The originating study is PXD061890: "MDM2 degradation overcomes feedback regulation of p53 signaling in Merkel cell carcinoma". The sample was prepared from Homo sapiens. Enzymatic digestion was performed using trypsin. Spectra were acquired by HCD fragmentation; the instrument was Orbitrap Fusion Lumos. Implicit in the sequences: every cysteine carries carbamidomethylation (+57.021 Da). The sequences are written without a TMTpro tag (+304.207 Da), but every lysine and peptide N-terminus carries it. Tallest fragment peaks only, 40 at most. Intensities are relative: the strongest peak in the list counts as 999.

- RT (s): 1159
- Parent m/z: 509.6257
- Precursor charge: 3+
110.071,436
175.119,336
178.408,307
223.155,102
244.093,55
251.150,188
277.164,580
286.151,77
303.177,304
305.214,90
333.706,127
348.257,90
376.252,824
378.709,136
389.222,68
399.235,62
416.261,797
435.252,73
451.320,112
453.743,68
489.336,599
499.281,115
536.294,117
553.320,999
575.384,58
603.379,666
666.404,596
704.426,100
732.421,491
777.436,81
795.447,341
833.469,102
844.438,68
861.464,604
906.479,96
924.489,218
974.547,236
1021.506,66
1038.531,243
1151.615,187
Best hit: ALNEELHLQR 0.99
Formula: C60[13C]7H112N18[15N]2O20
Theoretical neutral mass: 1525.8537 Da
Precursor error: +1.0 ppm
Bonds covered: 9 of 9
Protein: A-kinase anchor protein 9 (AKAP9, Q99996)
Precursor neutral mass: 1525.855 Da
Stretches of unproven order: none
Ions assigned: 553.320 [y4]; 376.252 [b1]; 416.261 [y3]; 603.379 [b3]; 861.464 [b5]; 489.336 [b2]; 666.404 [y5]; 277.164 [y4^2+]; 732.421 [b4]; 110.071 [Imm-H]; 795.447 [y6]; 175.119 [y1]; 303.177 [y2]; 1038.531 [y8]; 974.547 [b6]; 924.489 [y7]; 251.150 [LH internal]; 1151.615 [y9]; 333.706 [y5^2+]; 536.294 [y4-NH3]; 223.155 [LH-CO internal]; 833.469 [a5]; 704.426 [a4]; 906.479 [y7-H2O]; 305.214 [intact tag]; 348.257 [a1]; 777.436 [y6-H2O]; 286.151 [y2-NH3]; 844.438 [b5-NH3]; 389.222 [y6-H2O^2+]; 453.743 [y7-H2O^2+]; 1021.506 [y8-NH3]; 399.235 [y3-NH3]; 575.384 [a3]; 244.093 [NE internal]